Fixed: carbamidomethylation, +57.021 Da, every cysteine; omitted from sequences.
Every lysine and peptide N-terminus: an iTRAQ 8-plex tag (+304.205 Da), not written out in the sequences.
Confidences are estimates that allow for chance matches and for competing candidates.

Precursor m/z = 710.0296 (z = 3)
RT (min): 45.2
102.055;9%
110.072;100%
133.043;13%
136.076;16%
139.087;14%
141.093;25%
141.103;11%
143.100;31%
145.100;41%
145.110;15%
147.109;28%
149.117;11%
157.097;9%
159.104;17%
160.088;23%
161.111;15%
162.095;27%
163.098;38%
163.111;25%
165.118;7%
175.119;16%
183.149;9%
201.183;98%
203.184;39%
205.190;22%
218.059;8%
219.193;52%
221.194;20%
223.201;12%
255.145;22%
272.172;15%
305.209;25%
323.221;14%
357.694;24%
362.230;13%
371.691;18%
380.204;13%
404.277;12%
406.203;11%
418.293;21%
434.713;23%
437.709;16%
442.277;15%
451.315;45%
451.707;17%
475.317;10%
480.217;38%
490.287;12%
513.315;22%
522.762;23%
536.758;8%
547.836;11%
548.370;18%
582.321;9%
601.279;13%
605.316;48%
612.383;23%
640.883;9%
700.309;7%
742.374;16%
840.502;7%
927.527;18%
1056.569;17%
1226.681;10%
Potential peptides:
1) GQDHCGIESEVVAGIPR - confident
Chemical formula: C82[13C]7H146N27[15N]O30S | Calculated monoisotopic mass: 2127.0686 Da | Error: -0.7 ppm | Explained intensity: 35% | Source protein: Cathepsin B (CTSB, P07858) | Organism: Homo sapiens
Identified fragments:
y1	175.119
y2	272.172
y4	442.277
y5	513.315
y6	612.383
y8	840.502
y9	927.527
y10	1056.569
y12	1226.681
b1	362.230
b2	490.287
b3	605.316
b4	742.374
b4++	371.691
b5++	451.707
b6++	480.217
b7++	536.758
b8++	601.279
y2-NH3	255.145
b10-H2O++	700.309
imm. E	102.055
imm. H	110.072
imm. C(cam)	133.043

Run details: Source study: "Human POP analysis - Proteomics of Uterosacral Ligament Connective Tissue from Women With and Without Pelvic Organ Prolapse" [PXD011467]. Source species: Homo sapiens. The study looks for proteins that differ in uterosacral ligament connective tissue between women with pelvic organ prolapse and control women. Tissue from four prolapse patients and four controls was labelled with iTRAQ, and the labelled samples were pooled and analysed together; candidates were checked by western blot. Sample conditions: material: uterosacral ligament connective tissue. Protein cleavage by trypsin. Instrument of acquisition: Q Exactive.